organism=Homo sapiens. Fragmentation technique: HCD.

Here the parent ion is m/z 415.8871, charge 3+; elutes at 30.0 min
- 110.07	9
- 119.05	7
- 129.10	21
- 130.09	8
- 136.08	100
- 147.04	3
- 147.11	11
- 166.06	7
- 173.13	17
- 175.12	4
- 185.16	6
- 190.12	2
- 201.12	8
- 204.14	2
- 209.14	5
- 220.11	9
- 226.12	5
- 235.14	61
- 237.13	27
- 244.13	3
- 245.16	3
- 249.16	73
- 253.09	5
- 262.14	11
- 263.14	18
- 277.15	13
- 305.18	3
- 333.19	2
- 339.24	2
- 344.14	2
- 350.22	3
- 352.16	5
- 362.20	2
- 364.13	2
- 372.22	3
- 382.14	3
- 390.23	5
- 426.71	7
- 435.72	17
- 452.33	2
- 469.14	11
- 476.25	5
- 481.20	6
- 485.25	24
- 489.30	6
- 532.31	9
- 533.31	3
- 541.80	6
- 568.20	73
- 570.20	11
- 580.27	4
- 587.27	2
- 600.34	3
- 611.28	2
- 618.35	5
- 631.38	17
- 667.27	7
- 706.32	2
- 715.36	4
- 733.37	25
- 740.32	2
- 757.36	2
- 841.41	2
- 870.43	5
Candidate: YIVHDEVKDK
Certainty: confident
Chemical formula: C56H88N14O18
Precursor error: -0.5 ppm
Explained intensity: 58%
Cleavages seen: 9 of 9
Taxon: Homo sapiens
Peak identities: Y immonium 136.08 | a(2) 249.16 | int VH 237.13 | y(6) 733.37 | y(8)^2 485.25 | y(1)-18 129.10 | y(7)^2 435.72 | b(2) 277.15 | y(1) 147.11 | y(2) 262.14 | H immonium 110.07 | y(1)-17 130.09 | y(7)-18^2 426.71 | y(9)^2 541.80 | int VHDE 481.20 | y(4) 489.30 | int VHD 352.16 | y(3) 390.23 | int HD 253.09 | y(8)-18^2 476.25 | y(5) 618.35 | int VH-28 209.14 | y(7) 870.43 | y(6)-18 715.36 | y(2)-18 244.13 | y(4)^2 245.16 | y(3)-18 372.22 | y(5)-18 600.34 | int HDE 382.14 | int IVH 350.22 | b(6) 757.36 | int DEV 344.14 | int HDE-18 364.13